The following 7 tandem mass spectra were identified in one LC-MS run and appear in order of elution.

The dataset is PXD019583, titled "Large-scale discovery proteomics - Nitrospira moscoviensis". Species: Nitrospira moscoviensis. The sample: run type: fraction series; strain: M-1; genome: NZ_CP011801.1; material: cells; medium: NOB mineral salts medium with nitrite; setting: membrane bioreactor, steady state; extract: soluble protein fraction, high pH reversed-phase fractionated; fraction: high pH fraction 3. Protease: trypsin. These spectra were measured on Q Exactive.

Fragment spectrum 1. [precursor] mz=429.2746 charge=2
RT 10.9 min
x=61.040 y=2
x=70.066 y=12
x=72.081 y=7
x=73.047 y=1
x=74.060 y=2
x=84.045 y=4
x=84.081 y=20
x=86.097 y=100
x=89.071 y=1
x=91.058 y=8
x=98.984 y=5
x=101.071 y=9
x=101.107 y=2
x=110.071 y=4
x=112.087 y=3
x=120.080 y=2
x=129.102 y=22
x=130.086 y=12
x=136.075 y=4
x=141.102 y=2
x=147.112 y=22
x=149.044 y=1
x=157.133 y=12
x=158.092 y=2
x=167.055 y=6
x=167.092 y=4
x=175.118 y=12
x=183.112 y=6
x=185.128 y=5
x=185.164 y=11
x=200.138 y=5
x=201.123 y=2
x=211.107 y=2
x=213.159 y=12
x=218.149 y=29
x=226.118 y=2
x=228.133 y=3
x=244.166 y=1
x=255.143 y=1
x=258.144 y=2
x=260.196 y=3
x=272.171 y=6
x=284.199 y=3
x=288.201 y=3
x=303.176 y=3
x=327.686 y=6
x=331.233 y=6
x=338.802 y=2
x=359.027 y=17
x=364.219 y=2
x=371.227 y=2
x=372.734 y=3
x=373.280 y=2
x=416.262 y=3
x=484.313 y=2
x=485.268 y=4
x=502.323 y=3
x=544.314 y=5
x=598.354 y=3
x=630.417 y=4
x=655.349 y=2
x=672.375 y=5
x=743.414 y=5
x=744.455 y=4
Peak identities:
147.11,y1 +K
260.20,y2 +I
373.28,y3 +L
502.32,y4 +E
630.42,y5 +K
744.46,y6 +N
372.73,y6^2+
228.13,b2 +LN
485.27,b4 +KE
598.35,b5 +L
129.10,y1-H2O
130.09,y1-NH3
484.31,y4-H2O
364.22,y6-NH3^2+
211.11,b2-NH3
200.14,a2
371.23,internal KEL
84.05,imm E-H2O
84.08,imm K-NH3
86.10,imm L/I
101.11,imm K
Possible identities:
* LNKELIK (99%)
Calculated mass: 856.5382 Da
Precursor error: -4.1 ppm
Species: Nitrospira moscoviensis

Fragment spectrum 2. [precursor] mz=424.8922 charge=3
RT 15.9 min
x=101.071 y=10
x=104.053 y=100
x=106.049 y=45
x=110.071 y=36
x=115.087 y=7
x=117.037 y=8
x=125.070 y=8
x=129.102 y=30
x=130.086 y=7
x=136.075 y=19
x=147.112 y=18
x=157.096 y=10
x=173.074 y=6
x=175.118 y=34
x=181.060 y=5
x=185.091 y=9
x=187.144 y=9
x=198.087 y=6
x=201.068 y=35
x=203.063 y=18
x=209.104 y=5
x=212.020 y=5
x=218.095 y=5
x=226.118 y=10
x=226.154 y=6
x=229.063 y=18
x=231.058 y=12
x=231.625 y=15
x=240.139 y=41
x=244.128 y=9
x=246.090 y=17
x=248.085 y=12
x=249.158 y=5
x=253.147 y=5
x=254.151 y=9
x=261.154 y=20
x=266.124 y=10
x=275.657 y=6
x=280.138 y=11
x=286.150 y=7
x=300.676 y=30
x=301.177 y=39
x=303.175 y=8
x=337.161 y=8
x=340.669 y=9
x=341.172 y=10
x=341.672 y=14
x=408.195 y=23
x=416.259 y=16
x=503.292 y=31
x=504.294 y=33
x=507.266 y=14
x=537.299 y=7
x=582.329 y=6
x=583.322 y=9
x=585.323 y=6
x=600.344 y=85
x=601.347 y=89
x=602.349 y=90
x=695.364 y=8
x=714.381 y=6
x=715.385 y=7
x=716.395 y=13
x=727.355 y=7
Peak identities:
147.11,y1 +K
261.15,y2 +N
537.30,y4 +LY
695.36,y6 +GT
280.14,b3 +AAH
408.20,b4 +Q
507.27,b5 +V
129.10,y1-H2O
130.09,y1-NH3
244.13,y2-NH3
125.07,b2-H2O
115.09,a2
101.07,imm Q
110.07,imm H
136.08,imm Y
Possible identities:
* AAHQVAGTLYNK (99%)
Calculated mass: 1271.6622 Da
Precursor error: -5.9 ppm
Species: Nitrospira moscoviensis

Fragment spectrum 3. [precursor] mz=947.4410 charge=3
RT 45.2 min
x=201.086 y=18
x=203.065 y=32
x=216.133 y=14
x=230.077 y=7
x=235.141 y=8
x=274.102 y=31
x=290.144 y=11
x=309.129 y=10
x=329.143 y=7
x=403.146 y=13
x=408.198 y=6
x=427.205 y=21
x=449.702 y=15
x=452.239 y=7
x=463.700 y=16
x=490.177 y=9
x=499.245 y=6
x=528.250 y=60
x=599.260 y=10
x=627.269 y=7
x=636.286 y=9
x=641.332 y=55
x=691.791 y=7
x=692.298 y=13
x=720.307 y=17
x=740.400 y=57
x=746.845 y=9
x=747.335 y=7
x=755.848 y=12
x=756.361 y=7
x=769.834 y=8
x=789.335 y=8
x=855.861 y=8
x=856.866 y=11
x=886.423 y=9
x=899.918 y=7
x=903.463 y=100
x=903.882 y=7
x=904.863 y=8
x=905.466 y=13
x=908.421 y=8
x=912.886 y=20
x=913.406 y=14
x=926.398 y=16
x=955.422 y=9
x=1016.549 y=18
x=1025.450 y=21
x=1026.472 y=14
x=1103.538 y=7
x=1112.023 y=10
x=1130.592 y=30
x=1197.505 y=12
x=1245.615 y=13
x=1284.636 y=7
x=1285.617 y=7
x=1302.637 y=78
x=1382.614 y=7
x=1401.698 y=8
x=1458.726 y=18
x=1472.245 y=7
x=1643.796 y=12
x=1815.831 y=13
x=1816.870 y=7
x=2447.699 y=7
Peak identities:
290.14,y2 +DR
427.21,y3 +H
528.25,y4 +T
641.33,y5 +I
740.40,y6 +V
903.46,y7 +Y
452.24,y7^2+
1016.55,y8 +I
1130.59,y9 +N
1245.62,y10 +D
1302.64,y11 +G
1401.70,y12 +V
1458.73,y13 +G
1643.80,y15 +GQ
1815.83,y17 +GD
908.42,y17^2+
1112.02,y21^2+
203.07,b2 +SD
274.10,b3 +A
403.15,b4 +E
490.18,b5 +S
789.34,b8 +KGN
926.40,b9 +H
463.70,b9^2+
1025.45,b10 +V
1197.51,b12 +GD
599.26,b12^2+
691.79,b14^2+ +GQ
720.31,b15^2+ +G
769.83,b16^2+ +V
855.86,b18^2+ +GD
912.89,b19^2+ +N
886.42,y7-NH3
1284.64,y11-H2O
1285.62,y11-NH3
899.92,y17-NH3^2+
329.14,b7-H2O^2+
903.88,b19-H2O^2+
201.09,internal AE
216.13,internal SK
230.08,internal DN
309.13,internal GNH
408.20,internal GNHV
Possible identities:
* SDAESKGNHVGDGQGVGDNIYVITHDR (99%)
Calculated mass: 2839.3121 Da
Precursor error: -3.9 ppm
Species: Nitrospira moscoviensis

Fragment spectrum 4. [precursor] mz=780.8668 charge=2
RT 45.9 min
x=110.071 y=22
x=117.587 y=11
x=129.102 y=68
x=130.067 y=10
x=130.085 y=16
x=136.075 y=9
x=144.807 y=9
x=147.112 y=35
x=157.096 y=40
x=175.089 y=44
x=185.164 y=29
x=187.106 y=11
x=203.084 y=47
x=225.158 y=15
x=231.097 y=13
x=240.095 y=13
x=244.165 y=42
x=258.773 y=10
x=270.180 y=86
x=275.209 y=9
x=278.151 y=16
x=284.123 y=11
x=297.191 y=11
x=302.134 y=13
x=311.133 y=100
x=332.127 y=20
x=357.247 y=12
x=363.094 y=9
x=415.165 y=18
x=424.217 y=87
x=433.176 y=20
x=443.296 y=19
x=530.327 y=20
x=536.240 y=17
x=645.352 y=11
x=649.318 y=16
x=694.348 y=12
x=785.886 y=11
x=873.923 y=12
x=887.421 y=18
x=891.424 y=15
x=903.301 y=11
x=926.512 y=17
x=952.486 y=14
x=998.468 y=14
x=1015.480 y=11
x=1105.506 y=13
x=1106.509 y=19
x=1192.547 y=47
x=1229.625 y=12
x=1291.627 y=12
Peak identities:
147.11,y1 +K
278.15,y2 +M
536.24,y4 +EE
649.32,y5 +I
887.42,y7 +TH
1015.48,y8 +Q
1229.63,y10 +TI
203.08,b2 +MA
332.13,b3 +E
433.18,b4 +T
129.10,y1-H2O
130.09,y1-NH3
998.47,y8-NH3
415.17,b4-H2O
175.09,a2
284.12,internal AET-H2O
302.13,internal AET
110.07,imm H
Possible identities:
* MAETIQTHIEEMK (99%)
Calculated mass: 1559.7324 Da
Precursor error: -8.5 ppm
Species: Nitrospira moscoviensis
Probable co-eluting peptide: GVLVSDVMDDSPAKK, charge 2, m/z 780.90; its peaks: b2 157.10, b3 270.18, y4 443.30, y5 530.33, y6 645.35, y8 891.42, y10 1105.51, y11 1192.55

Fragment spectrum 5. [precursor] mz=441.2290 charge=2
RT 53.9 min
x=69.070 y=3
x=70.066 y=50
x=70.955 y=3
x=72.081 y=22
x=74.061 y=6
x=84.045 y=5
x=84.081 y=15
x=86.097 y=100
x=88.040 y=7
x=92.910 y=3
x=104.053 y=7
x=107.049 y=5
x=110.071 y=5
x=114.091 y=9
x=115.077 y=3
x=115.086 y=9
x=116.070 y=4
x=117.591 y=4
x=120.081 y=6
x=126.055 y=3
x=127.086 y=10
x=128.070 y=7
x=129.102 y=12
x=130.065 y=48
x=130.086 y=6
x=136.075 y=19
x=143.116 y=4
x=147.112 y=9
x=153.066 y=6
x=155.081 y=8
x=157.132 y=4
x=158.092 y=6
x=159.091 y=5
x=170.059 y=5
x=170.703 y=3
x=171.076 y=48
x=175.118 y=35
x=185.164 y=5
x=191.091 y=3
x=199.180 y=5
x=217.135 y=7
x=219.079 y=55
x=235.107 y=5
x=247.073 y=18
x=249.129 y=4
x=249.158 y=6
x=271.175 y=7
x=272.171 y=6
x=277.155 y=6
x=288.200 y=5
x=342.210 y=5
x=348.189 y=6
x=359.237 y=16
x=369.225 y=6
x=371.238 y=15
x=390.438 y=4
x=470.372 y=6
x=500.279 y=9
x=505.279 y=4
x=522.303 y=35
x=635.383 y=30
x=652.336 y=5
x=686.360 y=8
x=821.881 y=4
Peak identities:
175.12,y1 +R
288.20,y2 +L
359.24,y3 +A
522.30,y4 +Y
635.38,y5 +L
247.07,b2 +DM
158.09,y1-NH3
271.18,y2-NH3
342.21,y3-NH3
505.28,y4-NH3
88.04,a1
219.08,a2
235.11,internal YA
249.16,internal LY-CO
277.16,internal LY
348.19,internal LYA
86.10,imm L/I
104.05,imm M
136.08,imm Y
Possible identities:
* DMLYALR (99%)
Calculated mass: 880.4477 Da
Precursor error: -4.8 ppm
Species: Nitrospira moscoviensis

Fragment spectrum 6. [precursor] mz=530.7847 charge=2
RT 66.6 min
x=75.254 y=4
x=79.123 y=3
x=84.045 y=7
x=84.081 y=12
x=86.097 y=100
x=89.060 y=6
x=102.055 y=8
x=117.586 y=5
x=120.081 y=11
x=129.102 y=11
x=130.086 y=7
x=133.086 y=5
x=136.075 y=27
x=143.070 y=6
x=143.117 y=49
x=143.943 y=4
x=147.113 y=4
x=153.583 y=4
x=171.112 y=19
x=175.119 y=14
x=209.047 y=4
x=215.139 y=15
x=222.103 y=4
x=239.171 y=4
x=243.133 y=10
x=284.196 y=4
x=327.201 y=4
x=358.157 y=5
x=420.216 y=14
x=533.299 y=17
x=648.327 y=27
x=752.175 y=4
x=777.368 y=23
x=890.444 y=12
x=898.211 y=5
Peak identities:
175.12,y1 +R
420.22,y4 +TGS
533.30,y5 +L
648.33,y6 +D
777.37,y7 +E
890.44,y8 +L
171.11,b2 +GI
284.20,b3 +L
143.12,a2
215.14,internal LT
243.13,internal LE
358.16,internal LED
84.05,imm E-H2O
86.10,imm L/I
102.06,imm E
Possible identities:
* GILEDLTGSR (99%)
Calculated mass: 1059.5560 Da
Precursor error: -1.1 ppm
Species: Nitrospira moscoviensis

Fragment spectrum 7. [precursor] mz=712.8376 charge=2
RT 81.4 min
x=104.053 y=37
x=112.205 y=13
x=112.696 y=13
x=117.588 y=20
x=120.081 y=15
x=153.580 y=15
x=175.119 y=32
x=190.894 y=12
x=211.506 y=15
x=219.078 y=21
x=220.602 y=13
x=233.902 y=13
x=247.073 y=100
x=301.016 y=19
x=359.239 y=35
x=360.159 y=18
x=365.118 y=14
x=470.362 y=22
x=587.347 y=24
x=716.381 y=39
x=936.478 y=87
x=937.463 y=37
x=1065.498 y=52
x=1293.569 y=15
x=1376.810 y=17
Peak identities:
175.12,y1 +R
359.24,y3 +AL
587.35,y5 +LD
716.38,y6 +E
936.48,y8 +GY
247.07,b2 +MD
360.16,b3 +I
219.08,a2
104.05,imm M
Possible identities:
* MDIEGYELDALR (99%)
Calculated mass: 1423.6653 Da
Precursor error: -3.3 ppm
Species: Nitrospira moscoviensis